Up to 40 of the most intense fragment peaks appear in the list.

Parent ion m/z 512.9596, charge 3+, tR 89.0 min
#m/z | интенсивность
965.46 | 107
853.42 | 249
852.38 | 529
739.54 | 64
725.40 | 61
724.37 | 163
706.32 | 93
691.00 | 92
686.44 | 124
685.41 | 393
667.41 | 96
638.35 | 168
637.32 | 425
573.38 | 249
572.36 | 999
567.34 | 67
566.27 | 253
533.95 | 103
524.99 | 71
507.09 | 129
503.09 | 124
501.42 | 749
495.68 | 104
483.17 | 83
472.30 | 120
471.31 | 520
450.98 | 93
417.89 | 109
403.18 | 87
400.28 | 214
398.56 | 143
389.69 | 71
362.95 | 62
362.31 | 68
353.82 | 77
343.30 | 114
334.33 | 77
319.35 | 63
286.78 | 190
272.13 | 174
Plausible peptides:
#1 RVFYASQLTAKPR (0.99)
Mods: none; Theoretical neutral mass: 1535.8572 Da; Precursor error: -0.2 ppm; Protein: Pre-tRNA nuclear export protein (KIW84_061329, A0A9D4W256); Residues: 712-724; Taxon: Pisum sativum; Neutral mass: 1535.857 Da
Annotation:
y2	272.13
y5²⁺	286.78
b5²⁺	319.35
y6-H2O²⁺	334.33
y6²⁺	343.30
b6-H2O²⁺	353.82
b6²⁺	362.95
y3	400.28
b3	403.18
b7-H2O²⁺	417.89
y8²⁺	450.98
y4	471.31
y4 13C	472.30
b8²⁺	483.17
precursor-H2O³⁺	507.09
b9-H2O²⁺	524.99
b9²⁺	533.95
b4	566.27
b4 13C	567.34
y5	572.36
y5 13C	573.38
b5	637.32
b5 13C	638.35
y6-H2O	667.41
y6	685.41
y6 13C	686.44
y12²⁺	691.00
b6-H2O	706.32
b6	724.37
b6 13C	725.40
b7	852.38
b7 13C	853.42
b8	965.46

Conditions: The origin of the sample is Lathyrus oleraceus. Experimental condition: strain: k-3358 (low responsive); material: root; treatment: Rhizobium leguminosarum bv. viciae RCAM 1026 + arbuscular mycorrhizal fungi; time: 4 weeks growth; medium: non-sterile soil. Cleavage enzyme: trypsin. Fragmentation was carried out by CID, with LTQ Orbitrap as the instrument. Expect fragment mass errors of up to 0.5 m/z.